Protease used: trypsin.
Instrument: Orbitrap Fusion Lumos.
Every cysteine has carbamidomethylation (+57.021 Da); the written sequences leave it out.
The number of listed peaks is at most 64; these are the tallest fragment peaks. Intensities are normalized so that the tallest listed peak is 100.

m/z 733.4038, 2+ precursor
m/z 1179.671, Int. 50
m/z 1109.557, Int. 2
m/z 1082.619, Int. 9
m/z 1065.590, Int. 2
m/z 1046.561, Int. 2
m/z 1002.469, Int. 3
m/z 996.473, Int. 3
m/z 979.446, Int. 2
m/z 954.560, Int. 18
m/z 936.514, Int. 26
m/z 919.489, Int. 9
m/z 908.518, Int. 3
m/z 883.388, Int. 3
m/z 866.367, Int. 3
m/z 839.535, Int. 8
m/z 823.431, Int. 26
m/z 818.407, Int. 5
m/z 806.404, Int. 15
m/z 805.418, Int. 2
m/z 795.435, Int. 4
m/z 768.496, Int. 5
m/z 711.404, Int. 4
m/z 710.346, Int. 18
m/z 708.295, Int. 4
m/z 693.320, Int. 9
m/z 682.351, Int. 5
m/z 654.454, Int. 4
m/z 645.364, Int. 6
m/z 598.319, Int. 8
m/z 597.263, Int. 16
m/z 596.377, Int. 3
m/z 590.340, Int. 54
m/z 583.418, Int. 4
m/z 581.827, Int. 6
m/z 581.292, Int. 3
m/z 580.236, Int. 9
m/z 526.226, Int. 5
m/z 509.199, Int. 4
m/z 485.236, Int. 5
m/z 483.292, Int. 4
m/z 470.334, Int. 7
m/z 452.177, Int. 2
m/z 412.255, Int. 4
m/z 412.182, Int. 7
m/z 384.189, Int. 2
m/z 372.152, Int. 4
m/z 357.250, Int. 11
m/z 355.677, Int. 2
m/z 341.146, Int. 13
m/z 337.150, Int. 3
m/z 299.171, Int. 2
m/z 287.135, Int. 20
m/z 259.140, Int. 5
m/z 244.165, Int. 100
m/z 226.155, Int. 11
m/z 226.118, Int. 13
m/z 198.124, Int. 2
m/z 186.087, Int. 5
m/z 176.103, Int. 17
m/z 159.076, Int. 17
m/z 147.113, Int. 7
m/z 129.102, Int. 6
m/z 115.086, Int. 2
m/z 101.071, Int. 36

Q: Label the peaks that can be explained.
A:
| m/z | ion |
|---|---|
| 101.071 | imm. Q |
| 129.102 | y1-H2O |
| 147.113 | y1 |
| 159.076 | b2 |
| 186.087 | internal GQ |
| 198.124 | internal QP-CO |
| 226.118 | internal QP |
| 226.155 | y2-H2O |
| 244.165 | y2 |
| 259.140 | a3 |
| 287.135 | b3 |
| 299.171 | internal NAI |
| 341.146 | internal PQD |
| 357.250 | y3 |
| 372.152 | internal DANA |
| 384.189 | b4 |
| 412.182 | internal PQDA |
| 412.255 | internal NAIL |
| 470.334 | y4 |
| 526.226 | internal PQDAN |
| 581.827 | y11-NH3 2+ |
| 583.418 | y5 |
| 590.340 | y11 2+ |
| 597.263 | internal PQDANA |
| 645.364 | y12-H2O 2+ |
| 654.454 | y6 |
| 768.496 | y7 |
| 839.535 | y8 |
| 866.367 | b9-NH3 |
| 883.388 | b9 |
| 954.560 | y9 |
| 979.446 | b10-NH3 |
| 996.473 | b10 |
| 1065.590 | y10-NH3 |
| 1082.619 | y10 |
| 1109.557 | b11 |
| 1179.671 | y11 |

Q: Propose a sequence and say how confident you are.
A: TGQPQDANAILIPK
ID confidence: near certain, 99%

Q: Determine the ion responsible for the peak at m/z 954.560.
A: m/z 954.560 represents y9, namely the last 9 residues (DANAILIPK), charge 1+.

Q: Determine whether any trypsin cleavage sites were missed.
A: It has none.